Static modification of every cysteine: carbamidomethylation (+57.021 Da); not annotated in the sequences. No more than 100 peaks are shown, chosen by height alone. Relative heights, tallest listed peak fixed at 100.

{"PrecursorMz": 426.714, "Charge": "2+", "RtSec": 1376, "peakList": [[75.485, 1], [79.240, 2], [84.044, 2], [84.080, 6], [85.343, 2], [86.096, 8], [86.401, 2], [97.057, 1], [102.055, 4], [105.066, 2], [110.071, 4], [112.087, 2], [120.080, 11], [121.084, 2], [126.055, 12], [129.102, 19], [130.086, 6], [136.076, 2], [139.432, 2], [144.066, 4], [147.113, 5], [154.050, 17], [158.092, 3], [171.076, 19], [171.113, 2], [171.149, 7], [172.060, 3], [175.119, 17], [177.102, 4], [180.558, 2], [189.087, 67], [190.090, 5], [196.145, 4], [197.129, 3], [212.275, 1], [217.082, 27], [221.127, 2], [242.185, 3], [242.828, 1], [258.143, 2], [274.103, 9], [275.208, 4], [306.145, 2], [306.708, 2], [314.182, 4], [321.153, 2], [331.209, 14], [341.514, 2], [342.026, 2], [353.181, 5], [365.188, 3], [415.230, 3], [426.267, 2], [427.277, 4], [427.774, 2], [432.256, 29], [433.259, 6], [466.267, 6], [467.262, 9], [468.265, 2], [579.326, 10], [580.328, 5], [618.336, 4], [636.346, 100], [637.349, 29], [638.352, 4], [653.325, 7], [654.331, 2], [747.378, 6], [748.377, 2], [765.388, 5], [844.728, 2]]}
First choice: SEGFTGVR
Confidence: secure, 99%
PTMs: none
Elemental formula: C36H57N11O13
Bonds covered: 6 of 7
Ion assignments: 636.346 (y(6)), 189.087 (a(2)), 637.349 (y(6) 13C), 432.256 (y(4)), 217.082 (b(2)), 175.119 (y(1)), 331.209 (y(3)), 120.080 (imm F), 579.326 (y(5)), 274.103 (b(3)), 433.259 (y(4) 13C), 747.378 (y(7)-H2O), 580.328 (y(5) 13C), 190.090 (a(2) 13C), 765.388 (y(7)), 102.055 (imm E), 638.352 (y(6) 13C2), 314.182 (y(3)-NH3), 618.336 (y(6)-H2O), 158.092 (y(1)-NH3), 415.230 (y(4)-NH3), 306.145 (internal GFT), 84.044 (imm E-H2O), 121.084 (imm F 13C), 748.377 (y(7)-H2O 13C), 112.087 (imm R-NH3), 258.143 (internal TGV)

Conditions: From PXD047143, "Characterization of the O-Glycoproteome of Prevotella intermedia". The sample analysed here came from Prevotella intermedia ATCC 25611 = DSM 20706. Conditions of this sample: strain: ATCC 25611. Protein digestion was performed with trypsin. The instrument used was Orbitrap Fusion Lumos.